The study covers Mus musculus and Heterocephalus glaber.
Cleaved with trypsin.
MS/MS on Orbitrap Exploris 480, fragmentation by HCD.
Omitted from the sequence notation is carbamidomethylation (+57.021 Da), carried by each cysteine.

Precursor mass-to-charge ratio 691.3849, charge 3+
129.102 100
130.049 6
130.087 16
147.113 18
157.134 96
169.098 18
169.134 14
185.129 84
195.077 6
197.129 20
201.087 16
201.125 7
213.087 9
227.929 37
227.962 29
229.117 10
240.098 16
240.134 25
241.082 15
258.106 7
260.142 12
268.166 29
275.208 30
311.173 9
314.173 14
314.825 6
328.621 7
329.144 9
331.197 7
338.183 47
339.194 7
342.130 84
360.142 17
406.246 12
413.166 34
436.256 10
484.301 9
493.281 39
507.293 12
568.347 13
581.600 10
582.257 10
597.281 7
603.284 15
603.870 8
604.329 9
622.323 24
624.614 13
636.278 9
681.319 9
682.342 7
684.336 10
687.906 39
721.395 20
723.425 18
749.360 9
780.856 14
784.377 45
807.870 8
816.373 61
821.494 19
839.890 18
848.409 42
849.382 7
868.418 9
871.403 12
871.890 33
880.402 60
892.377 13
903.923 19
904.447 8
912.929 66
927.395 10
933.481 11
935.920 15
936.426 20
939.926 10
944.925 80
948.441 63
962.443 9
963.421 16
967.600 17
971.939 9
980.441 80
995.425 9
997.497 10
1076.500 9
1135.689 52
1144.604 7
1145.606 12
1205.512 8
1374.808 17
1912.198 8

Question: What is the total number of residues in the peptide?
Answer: It has 21 residues.

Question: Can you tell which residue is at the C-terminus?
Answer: Lysine, i.e. K.

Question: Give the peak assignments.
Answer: 129.102 y1-H2O, 130.049 b1, 130.087 y1-NH3, 147.113 y1, 240.134 int(APA), 241.082 b2-H2O, 268.166 int(APV), 275.208 y2, 311.173 int(APAA), 342.130 b3-H2O, 360.142 b3, 413.166 b4-H2O, 436.256 int(PVAPA), 484.301 y9^2, 507.293 int(PVAPAA), 568.347 y11^2, 603.870 y12^2, 687.906 y14^2, 723.425 y15^2, 821.494 y17^2, 848.409 b9-H2O, 967.600 y9, 1135.689 y11, 1374.808 y14

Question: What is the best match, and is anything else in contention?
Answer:
#1 (ac)-SETAPVAPAAPAPAEKAPVKK [0.99]
Probably co-isolated: LAEQAERYDEM(ox)VESMKK (3+), giving 185.129 b2, 314.173 b3, 493.281 y4, 622.323 y5, 721.395 y6, 1076.500 b9